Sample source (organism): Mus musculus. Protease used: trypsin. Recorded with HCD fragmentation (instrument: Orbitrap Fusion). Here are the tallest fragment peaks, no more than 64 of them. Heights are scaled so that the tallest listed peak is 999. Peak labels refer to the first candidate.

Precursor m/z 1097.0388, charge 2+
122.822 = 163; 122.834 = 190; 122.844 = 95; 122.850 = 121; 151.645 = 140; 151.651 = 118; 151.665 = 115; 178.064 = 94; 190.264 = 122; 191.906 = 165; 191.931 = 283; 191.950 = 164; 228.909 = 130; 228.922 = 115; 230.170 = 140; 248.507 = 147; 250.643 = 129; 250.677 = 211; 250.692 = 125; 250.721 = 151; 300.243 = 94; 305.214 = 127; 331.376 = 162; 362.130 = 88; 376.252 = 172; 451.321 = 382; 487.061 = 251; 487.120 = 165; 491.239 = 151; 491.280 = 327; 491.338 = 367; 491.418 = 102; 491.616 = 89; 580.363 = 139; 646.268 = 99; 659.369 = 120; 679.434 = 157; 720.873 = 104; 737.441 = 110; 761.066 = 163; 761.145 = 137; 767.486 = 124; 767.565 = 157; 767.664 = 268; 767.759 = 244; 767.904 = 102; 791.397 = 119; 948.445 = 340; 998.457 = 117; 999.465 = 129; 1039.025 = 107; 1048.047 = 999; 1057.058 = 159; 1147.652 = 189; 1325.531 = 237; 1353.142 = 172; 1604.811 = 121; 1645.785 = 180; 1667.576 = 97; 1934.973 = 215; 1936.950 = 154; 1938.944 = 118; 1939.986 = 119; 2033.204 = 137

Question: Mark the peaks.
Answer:
451.32 y(1) +K(+304.21)
580.36 y(2) +E
679.43 y(3) +V
1147.65 y(7)
376.25 b(1) +(+304.21)-A
491.28 b(2) +D
1604.81 y(11)-H3PO4
659.37 b(4)-H3PO4
948.45 b(6)-H3PO4
1048.05 parent-H3PO4++
305.21 tag ion

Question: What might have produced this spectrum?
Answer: (+304.21)-ADVS(+79.97)C(+57.02)EPLEEVEK(+304.21)
Assignment confidence: 0.99

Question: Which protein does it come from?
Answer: TP53-binding protein 1 (Tp53bp1, P70399), residues 760 to 772 (shared; other genes: 1).

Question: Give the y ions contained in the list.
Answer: y1, y2, y3 and y7.